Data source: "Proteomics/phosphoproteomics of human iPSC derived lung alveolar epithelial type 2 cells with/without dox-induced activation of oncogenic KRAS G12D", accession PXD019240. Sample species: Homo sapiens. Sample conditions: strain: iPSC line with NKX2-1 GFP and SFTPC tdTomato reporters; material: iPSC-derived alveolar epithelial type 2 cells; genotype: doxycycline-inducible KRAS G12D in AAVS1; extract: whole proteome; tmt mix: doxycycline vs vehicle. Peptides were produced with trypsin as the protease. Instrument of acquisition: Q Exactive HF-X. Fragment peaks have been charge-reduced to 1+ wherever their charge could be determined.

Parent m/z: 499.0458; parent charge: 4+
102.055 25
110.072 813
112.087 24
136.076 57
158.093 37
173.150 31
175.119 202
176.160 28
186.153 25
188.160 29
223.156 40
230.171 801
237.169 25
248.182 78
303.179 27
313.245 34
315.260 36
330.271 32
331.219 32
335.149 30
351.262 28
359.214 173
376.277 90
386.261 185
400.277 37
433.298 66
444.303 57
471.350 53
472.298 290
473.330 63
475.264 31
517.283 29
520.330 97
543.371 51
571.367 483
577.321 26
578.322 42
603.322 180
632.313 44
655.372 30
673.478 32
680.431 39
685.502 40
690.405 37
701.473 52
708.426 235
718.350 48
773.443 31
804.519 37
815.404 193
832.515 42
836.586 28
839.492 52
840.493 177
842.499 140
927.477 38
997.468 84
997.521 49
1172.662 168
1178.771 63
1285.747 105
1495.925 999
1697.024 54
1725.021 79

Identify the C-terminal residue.
R, arginine.

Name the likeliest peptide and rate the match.
[TMT6plex]-ELVHIK[TMT6plex]PDQSNVR
Match confidence: 99%

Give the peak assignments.
- imm(E), 102.055
- imm(H), 110.072
- imm(R-NH3), 112.087
- y1-NH3, 158.093
- y1, 175.119
- cleaved tag, 230.171
- a1, 331.219
- b1, 359.214
- a2, 444.303
- internal IK[TMT6plex], 471.350
- b2, 472.298
- y4, 475.264
- a3, 543.371
- b3, 571.367
- y8-NH3++, 578.322
- y5, 603.322
- a4, 680.431
- b4, 708.426
- y6, 718.350
- y7, 815.404
- y8, 1172.662
- b6, 1178.771
- y9, 1285.747

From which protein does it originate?
Solute carrier family 12 member 4 (SLC12A4, Q9UP95), residues 1005 to 1017.

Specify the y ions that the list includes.
y1, y4, y5, y6, y7, y8 and y9.